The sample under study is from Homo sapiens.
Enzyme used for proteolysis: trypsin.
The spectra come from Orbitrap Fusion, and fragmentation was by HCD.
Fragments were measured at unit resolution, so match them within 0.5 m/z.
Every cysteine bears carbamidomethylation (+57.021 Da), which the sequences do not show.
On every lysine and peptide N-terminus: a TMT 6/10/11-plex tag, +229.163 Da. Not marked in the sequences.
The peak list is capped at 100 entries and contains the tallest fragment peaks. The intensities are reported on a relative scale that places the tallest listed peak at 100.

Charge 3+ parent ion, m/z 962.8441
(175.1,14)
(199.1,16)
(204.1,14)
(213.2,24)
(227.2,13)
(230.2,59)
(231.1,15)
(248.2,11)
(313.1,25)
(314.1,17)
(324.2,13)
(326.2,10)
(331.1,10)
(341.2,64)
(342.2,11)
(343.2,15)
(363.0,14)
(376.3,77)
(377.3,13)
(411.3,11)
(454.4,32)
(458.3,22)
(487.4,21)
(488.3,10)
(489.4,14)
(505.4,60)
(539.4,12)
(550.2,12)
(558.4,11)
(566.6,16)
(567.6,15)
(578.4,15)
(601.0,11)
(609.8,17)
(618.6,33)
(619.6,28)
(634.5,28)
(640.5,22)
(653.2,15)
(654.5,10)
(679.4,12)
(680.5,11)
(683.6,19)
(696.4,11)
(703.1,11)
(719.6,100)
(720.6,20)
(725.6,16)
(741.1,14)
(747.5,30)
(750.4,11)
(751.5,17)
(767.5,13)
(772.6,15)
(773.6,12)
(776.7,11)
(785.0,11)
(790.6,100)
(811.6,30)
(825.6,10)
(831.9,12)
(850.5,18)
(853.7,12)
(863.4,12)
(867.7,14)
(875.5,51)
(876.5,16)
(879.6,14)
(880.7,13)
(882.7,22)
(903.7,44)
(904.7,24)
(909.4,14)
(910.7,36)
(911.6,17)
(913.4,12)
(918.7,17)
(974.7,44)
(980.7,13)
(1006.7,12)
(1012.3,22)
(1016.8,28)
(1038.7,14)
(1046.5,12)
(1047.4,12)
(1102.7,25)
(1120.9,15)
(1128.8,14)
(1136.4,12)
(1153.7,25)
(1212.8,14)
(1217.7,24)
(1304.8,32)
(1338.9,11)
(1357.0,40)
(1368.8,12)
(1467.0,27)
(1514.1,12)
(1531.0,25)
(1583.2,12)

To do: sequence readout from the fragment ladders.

The precursor at m/z 962.8441, charge 3+, has a neutral mass of 2885.510 Da.

y series from the C-terminal end, starting value H2O + H+ (19.018):
y1 376.3: +357.3 = K(+229.16)
y2 505.4: +129.1 = E
y3 618.6: +113.2 = L/I
y4 719.6: +101.0 = T
y5 790.6: +71.0 = A
y6 903.7: +113.1 = L/I
y7 1016.8: +113.1 = L/I
y 1357.0: +340.2 = an open gap
Final y -> MH+: 1529.5 = an open gap

b series | from N-terminus | start H+ (1.007):
b2 487.4: +486.4 = a gap consistent with A + W, or C(+57.02) + P, or E + Q, or R + T, after taking off the terminal +229.16
b3 634.5: +147.1 = a gap consistent with F, or M(+15.99)
b4 747.5: +113.0 = L/I
b5 875.5: +128.0 = Q
b6 974.7: +99.2 = V
b7 1102.7: +128.0 = Q
b8 1217.7: +115.0 = D
b9 1304.8: +87.1 = S

Between the cleavages of b 1304.8 and y 1357.0, by the precursor mass: 225.7 = a gap consistent with E + P, or L/I + L/I

Partial sequence: <gap 486.4><gap 147.1>LQVQDS<gap 225.7><gap 340.2>LLATLEK. Mass does not tell L from I, so L stands for either.

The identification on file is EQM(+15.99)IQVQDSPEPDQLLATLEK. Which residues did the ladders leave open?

(+229.16)-EQ weighs 486.264, for the gap of 486.4.
M(+15.99) weighs 147.035, for the gap of 147.1.
PE weighs 226.095, for the gap of 225.7.
PDQ weighs 340.138, for the gap of 340.2.
The peptide's calculated mass is 2885.510 Da.

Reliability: 99%
Peaks accounted for:
376.3 y1
377.3 y1 M+1
487.4 b2
505.4 y2
618.6 y3
634.5 b3
719.6 y4
720.6 y4 M+1
747.5 b4
772.6 y5-H2O
790.6 y5
875.5 b5
876.5 b5 M+1
903.7 y6
904.7 y6 M+1
974.7 b6
1006.7 y16^2
1016.8 y7
1102.7 b7
1217.7 b8
1304.8 b9
1357.0 y10